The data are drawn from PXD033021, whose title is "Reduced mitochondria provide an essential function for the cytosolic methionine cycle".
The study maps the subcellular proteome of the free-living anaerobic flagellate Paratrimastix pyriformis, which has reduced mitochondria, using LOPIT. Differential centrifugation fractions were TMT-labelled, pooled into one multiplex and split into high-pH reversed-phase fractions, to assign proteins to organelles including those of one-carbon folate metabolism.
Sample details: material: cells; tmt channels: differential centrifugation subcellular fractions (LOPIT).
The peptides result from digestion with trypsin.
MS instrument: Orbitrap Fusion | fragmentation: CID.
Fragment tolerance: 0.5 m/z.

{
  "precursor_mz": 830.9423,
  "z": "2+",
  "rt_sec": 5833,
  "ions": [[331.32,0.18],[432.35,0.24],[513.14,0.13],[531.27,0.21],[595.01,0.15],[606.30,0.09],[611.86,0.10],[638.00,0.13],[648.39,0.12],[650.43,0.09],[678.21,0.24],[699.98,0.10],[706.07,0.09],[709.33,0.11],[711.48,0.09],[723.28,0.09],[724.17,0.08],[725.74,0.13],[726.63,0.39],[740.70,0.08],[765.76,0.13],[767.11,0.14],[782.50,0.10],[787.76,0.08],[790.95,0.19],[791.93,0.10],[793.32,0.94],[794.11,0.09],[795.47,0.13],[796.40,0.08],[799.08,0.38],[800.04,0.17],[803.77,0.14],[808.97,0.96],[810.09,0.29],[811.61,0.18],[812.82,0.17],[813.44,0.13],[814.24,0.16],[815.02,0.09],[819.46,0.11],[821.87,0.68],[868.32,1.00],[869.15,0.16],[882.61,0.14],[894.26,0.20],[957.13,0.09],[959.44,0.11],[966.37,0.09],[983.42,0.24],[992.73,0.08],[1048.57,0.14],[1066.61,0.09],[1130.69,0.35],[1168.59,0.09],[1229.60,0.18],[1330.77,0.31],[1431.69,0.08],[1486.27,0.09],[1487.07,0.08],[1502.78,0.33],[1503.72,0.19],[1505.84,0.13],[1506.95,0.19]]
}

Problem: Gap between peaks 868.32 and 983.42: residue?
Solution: It works out to 115.10, which fits aspartate (D) (residue mass 115.03).

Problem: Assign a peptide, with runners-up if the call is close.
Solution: [TMT6plex]-TTVFDTATYTVGR
ID confidence: 99%

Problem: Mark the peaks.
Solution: 868.32 y8, 793.32 b5, 821.87 prec-H2O^2+, 1130.69 y10, 1330.77 y12, 432.35 y4 or b2, 678.21 b4 or y6-H2O, 983.42 y9, 531.27 b3, 331.32 y3 or b1, 1229.60 y11 or b9, 869.15 y8 isotope, 1048.57 b8-H2O, 1066.61 b8, 650.43 a4, 966.37 y9-NH3

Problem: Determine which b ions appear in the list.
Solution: b3, b5 and b8.

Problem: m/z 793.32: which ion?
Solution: What appears at m/z 793.32 is b5, namely the first 5 residues (TTVFD), charge 1+.